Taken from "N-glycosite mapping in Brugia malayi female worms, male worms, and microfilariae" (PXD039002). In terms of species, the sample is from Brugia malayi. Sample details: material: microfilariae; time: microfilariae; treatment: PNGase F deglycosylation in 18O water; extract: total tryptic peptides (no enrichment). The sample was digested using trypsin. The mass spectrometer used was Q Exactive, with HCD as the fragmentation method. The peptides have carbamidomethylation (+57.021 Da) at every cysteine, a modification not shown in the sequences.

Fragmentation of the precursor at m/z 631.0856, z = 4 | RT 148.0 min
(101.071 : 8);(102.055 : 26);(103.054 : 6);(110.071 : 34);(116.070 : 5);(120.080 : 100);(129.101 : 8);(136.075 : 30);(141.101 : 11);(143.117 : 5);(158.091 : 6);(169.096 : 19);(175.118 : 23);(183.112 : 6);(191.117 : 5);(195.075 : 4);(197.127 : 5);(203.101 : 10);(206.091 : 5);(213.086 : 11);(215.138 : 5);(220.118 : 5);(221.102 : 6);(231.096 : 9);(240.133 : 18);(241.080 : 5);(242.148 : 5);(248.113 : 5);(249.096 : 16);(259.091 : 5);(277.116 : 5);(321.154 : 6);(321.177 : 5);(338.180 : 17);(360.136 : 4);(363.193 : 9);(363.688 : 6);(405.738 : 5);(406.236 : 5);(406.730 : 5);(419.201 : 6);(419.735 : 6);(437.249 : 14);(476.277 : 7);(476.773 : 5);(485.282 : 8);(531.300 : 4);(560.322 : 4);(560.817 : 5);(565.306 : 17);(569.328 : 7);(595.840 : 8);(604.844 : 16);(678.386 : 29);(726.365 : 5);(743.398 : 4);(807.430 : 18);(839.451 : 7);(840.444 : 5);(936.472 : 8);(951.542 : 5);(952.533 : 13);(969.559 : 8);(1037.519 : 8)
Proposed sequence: QHLGIHGLLPAAFETEELQVYR
How sure: 99%
Chemical formula: C115H177N31O33
Monoisotopic mass: 2520.3125 Da
Precursor mass error: +0.3 ppm
Bonds covered: 11 of 21
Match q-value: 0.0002
Peak identities:
101.071,a1
102.055,imm E
110.071,imm H
120.080,imm F
136.075,imm Y
141.101,PA-CO internal
158.091,y1-NH3
169.096,PA internal
175.118,y1
203.101,ET-CO internal
213.086,ET-H2O internal
231.096,ET internal
240.133,PAA internal
241.080,EE-H2O internal
242.148,LQ internal
248.113,b2-H2O
249.096,b2-NH3
259.091,EE internal
277.116,FE internal
321.154,y2-NH3
338.180,y2
360.136,ETE internal
363.193,b7-H2O++
363.688,b7-NH3++
419.201,b4-NH3
419.735,b8-H2O++
437.249,y3
476.277,b9-H2O++
476.773,b9-NH3++
485.282,b9++
531.300,b5-H2O
560.322,b11-H2O++
560.817,b11-NH3++
565.306,y4
569.328,b11++
595.840,b12-H2O++
604.844,b12++
678.386,y5
726.365,b7-NH3
807.430,y6
839.451,b8-NH3
936.472,y7
951.542,b9-H2O
952.533,b9-NH3
969.559,b9
1037.519,y8